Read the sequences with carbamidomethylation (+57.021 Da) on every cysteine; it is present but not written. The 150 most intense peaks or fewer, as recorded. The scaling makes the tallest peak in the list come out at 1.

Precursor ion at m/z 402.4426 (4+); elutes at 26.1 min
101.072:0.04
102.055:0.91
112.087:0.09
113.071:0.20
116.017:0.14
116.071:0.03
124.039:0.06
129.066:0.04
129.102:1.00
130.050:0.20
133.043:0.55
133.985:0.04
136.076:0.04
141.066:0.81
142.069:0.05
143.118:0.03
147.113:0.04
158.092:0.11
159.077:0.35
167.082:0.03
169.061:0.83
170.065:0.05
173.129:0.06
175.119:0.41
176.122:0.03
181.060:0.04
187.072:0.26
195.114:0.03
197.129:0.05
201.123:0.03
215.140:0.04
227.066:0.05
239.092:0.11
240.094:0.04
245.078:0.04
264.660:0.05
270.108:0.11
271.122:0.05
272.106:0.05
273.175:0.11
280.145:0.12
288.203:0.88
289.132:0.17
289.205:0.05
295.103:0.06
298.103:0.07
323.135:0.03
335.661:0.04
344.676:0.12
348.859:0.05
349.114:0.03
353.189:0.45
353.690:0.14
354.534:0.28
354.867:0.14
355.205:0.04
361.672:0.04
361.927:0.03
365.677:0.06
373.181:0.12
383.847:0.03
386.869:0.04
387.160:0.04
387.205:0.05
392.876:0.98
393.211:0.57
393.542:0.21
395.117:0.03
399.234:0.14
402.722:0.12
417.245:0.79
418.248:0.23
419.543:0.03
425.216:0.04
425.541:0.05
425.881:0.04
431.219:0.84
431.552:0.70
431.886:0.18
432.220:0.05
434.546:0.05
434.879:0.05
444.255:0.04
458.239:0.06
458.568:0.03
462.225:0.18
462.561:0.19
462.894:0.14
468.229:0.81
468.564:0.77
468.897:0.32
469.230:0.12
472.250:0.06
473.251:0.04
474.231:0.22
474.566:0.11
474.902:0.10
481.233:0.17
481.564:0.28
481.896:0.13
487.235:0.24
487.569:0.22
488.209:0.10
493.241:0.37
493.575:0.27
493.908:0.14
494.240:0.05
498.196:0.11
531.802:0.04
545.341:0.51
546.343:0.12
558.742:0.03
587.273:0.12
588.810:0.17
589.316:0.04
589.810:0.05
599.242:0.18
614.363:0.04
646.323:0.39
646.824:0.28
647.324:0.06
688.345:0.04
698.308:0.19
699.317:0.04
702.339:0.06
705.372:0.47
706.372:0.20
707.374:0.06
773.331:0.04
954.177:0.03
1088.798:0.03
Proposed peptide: EGEDDRTVCKEIR, probability 99%
Mods: only the fixed ones | Formula: C63H107N21O26S | Theoretical neutral mass: 1605.7417 Da | Precursor error: -0.2 ppm | Intensity explained: 63% | Bond coverage: 10 of 12
Identified fragments: 102.055 (a1); 112.087 (R-NH3 immonium); 133.043 (C(cam) immonium); 158.092 (y1-NH3); 159.077 (a2); 169.061 (b2-H2O); 170.065 (b2-H2O iso1); 173.129 (int. TV-CO); 175.119 (y1); 176.122 (y1 iso1); 187.072 (b2); 201.123 (int. TV); 227.066 (int. ED-H2O); 245.078 (int. ED); 264.660 (y4-NH3^2); 273.175 (y4^2); 288.203 (y2); 289.132 (int. CK); 289.205 (y2 iso1); 298.103 (b3-H2O); 344.676 (y5-NH3^2); 353.189 (y5^2); 353.690 (y5^2 iso1); 354.534 (y8^3); 354.867 (y8^3 iso1); 355.205 (y8^3 iso2); 373.181 (int. DRT); 387.160 (int. DDR); 392.876 (y9^3); 393.211 (y9^3 iso1); 393.542 (y9^3 iso2); 399.234 (y3-H2O); 417.245 (y3); 418.248 (y3 iso1); 431.219 (y10^3); 431.552 (y10^3 iso1); 431.886 (y10^3 iso2); 432.220 (y10^3 iso3); 472.250 (int. DRTV); 473.251 (int. DRTV iso1); 474.231 (y11^3); 474.566 (y11^3 iso1); 474.902 (y11^3 iso2); 488.209 (int. DDRT); 493.241 (y12^3); 493.575 (y12^3 iso1); 493.908 (y12^3 iso2); 494.240 (y12^3 iso3); 545.341 (y4); 546.343 (y4 iso1); 588.810 (y9^2); 589.316 (y9^2 iso1); 646.323 (y10^2); 646.824 (y10^2 iso1); 647.324 (y10^2 iso2); 688.345 (y5-NH3); 705.372 (y5); 706.372 (y5 iso1); 707.374 (y5 iso2)

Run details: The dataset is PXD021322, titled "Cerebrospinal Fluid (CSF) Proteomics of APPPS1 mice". Species: Mus musculus. Recorded for this sample: material: cerebrospinal fluid; time: adult. The protein sample was treated with trypsin for digestion. Acquisition details: instrument Q Exactive, fragmentation HCD.